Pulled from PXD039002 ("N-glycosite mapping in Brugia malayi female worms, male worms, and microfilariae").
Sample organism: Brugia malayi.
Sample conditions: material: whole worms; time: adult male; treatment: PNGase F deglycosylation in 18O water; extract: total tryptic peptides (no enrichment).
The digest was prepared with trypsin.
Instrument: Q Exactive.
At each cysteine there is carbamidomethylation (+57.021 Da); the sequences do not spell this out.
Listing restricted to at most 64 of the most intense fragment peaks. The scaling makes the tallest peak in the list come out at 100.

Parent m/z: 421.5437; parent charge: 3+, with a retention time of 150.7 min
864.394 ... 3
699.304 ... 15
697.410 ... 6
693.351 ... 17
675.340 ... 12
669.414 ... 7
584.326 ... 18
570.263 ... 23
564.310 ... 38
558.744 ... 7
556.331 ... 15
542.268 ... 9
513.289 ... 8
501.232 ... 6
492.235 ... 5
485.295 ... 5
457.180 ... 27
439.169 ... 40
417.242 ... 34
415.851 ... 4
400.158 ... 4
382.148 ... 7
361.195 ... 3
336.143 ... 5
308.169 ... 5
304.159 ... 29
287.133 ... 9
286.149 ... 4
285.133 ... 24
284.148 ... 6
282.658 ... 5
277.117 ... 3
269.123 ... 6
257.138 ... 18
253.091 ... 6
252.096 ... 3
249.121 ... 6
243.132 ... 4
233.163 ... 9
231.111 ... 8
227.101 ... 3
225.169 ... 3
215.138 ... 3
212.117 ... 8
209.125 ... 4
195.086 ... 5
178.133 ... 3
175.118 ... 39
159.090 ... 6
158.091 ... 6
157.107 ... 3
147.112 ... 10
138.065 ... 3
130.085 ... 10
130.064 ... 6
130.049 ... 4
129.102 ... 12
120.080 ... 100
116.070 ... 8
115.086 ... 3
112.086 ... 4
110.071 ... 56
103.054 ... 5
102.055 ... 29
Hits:
1) HFN(deam)GIEFIER [0.99]
Calculated mass: 1261.6091 Da; Matched intensity: 72%; Cleavages seen: 8 of 9; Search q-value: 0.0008; Precursor neutral mass: 1261.609 Da; Residues whose order the peaks leave open: H1-F2
Peaks accounted for:
864.394 ... 3 (none)
699.304 ... 15 (b6)
697.410 ... 6 (none)
693.351 ... 17 (y5)
675.340 ... 12 (y5-H2O)
669.414 ... 7 (none)
584.326 ... 18 (none)
570.263 ... 23 (b5)
564.310 ... 38 (y4)
558.744 ... 7 (none)
556.331 ... 15 (none)
542.268 ... 9 (a5)
513.289 ... 8 (none)
501.232 ... 6 (none)
492.235 ... 5 (none)
485.295 ... 5 (none)
457.180 ... 27 (b4)
439.169 ... 40 (b4-H2O)
417.242 ... 34 (y3)
415.851 ... 4 (none)
400.158 ... 4 (b3)
382.148 ... 7 (b3-H2O)
361.195 ... 3 (none)
336.143 ... 5 (none)
308.169 ... 5 (none)
304.159 ... 29 (y2)
287.133 ... 9 (y2-NH3)
286.149 ... 4 (y2-H2O)
285.133 ... 24 (b2)
284.148 ... 6 (none)
282.658 ... 5 (y4^2)
277.117 ... 3 (internal EF)
269.123 ... 6 (none)
257.138 ... 18 (a2)
253.091 ... 6 (none)
252.096 ... 3 (none)
249.121 ... 6 (internal EF-CO)
243.132 ... 4 (internal IE)
233.163 ... 9 (none)
231.111 ... 8 (none)
227.101 ... 3 (none)
225.169 ... 3 (none)
215.138 ... 3 (internal IE-CO)
212.117 ... 8 (none)
209.125 ... 4 (y3^2)
195.086 ... 5 (none)
178.133 ... 3 (none)
175.118 ... 39 (y1)
159.090 ... 6 (none)
158.091 ... 6 (y1-NH3)
157.107 ... 3 (y1-H2O)
147.112 ... 10 (none)
138.065 ... 3 (none)
130.085 ... 10 (none)
130.064 ... 6 (none)
130.049 ... 4 (none)
129.102 ... 12 (none)
120.080 ... 100 (immonium F)
116.070 ... 8 (none)
115.086 ... 3 (none)
112.086 ... 4 (immonium R-NH3)
110.071 ... 56 (immonium H)
103.054 ... 5 (none)
102.055 ... 29 (immonium E)